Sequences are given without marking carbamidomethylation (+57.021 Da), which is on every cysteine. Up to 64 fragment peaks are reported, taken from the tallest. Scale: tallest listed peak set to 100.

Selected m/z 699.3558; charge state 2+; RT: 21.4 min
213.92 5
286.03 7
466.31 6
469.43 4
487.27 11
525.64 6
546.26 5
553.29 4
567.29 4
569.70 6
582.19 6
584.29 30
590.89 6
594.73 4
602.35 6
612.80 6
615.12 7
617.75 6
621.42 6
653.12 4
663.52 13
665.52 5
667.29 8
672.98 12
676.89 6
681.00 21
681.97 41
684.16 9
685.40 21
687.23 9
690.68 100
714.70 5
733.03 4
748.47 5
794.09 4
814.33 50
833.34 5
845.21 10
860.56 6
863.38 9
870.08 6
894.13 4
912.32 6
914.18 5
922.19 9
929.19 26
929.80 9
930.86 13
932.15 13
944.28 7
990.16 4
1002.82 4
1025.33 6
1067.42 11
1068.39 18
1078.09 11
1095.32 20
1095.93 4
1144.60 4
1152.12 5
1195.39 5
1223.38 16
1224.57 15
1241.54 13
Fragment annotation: 213.92 b3 | 286.03 y3-NH3 | 553.29 y5 | 584.29 b6 | 667.29 y6 | 814.33 y7 | 845.21 b8 | 912.32 y8-NH3 | 914.18 b9-H2O | 929.19 y8 | 932.15 b9 | 1067.42 a10 or y9-H2O | 1068.39 y9-NH3 | 1095.32 b10 | 1195.39 a12 | 1223.38 b12 | 1224.57 b12 isotope | 1241.54 y11
Best hit: GVGVRDFNSYGAR, probability 99%
Modified residues: none; Precursor error: +8.8 ppm; Explained intensity: 37%; Backbone bonds with an ion: 9 of 12; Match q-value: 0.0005; Protein match: Aconitate hydratase (C8U37_101223, A0A2T5IRD3); Residues the ladder does not order: G1-V2, V4-R5, G11-A12

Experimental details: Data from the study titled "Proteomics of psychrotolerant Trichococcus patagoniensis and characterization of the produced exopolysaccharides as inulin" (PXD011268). The biological source of the sample is Trichococcus patagoniensis. Sample conditions: strain: DSM 18806T; material: cells; treatment: growth at 30 °C; extract: French press lysate, in-gel tryptic digest; fraction: gel slice a. Protease for the digest: trypsin. MS/MS on LTQ Orbitrap, fragmentation by CID. Fragment masses are of low resolution, good to about 0.5 m/z.